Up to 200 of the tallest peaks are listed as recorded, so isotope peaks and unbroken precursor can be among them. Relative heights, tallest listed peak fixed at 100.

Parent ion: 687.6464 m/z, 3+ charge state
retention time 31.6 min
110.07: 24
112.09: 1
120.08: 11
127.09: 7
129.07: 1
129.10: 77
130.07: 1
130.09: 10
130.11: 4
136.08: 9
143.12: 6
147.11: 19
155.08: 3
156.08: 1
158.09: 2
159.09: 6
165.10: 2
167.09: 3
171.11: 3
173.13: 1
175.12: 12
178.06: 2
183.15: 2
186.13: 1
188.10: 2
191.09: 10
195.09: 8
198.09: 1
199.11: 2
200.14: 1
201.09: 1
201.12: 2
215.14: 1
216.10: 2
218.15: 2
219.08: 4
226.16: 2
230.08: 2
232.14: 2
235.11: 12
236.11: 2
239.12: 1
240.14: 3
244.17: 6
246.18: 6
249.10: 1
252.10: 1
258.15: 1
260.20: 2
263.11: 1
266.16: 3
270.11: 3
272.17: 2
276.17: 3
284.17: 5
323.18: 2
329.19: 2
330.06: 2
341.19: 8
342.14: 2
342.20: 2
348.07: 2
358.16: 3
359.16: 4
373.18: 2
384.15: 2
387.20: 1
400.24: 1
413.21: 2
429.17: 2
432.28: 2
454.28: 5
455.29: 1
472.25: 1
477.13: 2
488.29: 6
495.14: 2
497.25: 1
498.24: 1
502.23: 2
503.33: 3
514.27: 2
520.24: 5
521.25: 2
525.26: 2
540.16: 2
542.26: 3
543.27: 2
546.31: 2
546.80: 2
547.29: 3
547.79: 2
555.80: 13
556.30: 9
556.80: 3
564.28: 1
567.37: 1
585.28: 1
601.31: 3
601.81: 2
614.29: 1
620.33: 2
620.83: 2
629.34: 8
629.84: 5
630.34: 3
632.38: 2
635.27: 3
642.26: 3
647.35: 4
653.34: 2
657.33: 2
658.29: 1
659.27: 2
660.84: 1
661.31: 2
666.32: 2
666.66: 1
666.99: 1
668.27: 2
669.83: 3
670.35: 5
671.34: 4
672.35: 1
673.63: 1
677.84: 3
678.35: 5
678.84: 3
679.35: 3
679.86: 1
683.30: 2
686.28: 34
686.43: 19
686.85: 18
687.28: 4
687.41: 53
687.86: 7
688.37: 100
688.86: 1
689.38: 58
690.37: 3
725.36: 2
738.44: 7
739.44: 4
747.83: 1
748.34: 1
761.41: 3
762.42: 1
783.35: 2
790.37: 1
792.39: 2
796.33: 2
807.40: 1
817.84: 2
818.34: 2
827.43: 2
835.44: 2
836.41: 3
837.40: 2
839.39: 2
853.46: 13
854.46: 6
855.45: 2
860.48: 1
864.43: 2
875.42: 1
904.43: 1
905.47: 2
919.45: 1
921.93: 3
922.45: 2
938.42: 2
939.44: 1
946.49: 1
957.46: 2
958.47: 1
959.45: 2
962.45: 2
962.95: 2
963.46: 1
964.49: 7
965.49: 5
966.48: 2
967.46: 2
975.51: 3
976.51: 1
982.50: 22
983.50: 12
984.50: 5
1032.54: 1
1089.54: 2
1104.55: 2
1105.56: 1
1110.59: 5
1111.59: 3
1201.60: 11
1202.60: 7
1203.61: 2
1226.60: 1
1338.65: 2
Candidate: M[Oxidation]ADNFQHPEDVEEASVVK, probability 0.99
Mods: oxidation on M1; Formula: C87H133N23O33S; Monoisotopic mass: 2059.9157 Da; Error: +0.8 ppm; Intensity explained: 24%; Backbone bonds with an ion: 14 of 17; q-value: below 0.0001; Observed mass: 2059.917 Da
Peak labels: 129.10 y1-H2O, 110.07 immonium H, 147.11 y1, 120.08 immonium F, 1201.60 y11, 191.09 a2, 130.09 y1-NH3, 1202.60 y11 isotope, 246.18 y2, 130.11 y1-H2O isotope, 219.08 b2, 761.41 y7, 270.11 b3-CH4SO, 155.08 b2-CH4SO, 601.31 y11²⁺, 975.51 y9, 503.33 y5, 642.26 b11-NH3²⁺, 669.83 y12²⁺, 921.93 y16²⁺, 240.14 internal ASV-H2O, 1203.61 y11 2nd isotope, 666.32 prec-CH4SO³⁺, 1338.65 y12, 1104.55 y10, 601.81 y11²⁺ isotope, 957.46 y17²⁺, 432.28 y4, 725.36 y13-NH3²⁺, 661.31 y12-NH3²⁺, 976.51 y9 isotope, 860.48 y8, 173.13 y3²⁺, 1105.56 y10 isotope, 958.47 y9-NH3, 762.42 y7 isotope, 807.40 y14²⁺, 660.84 y12-H2O²⁺, 258.15 internal ASV

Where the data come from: Enzyme: trypsin. Spectra were acquired by HCD fragmentation.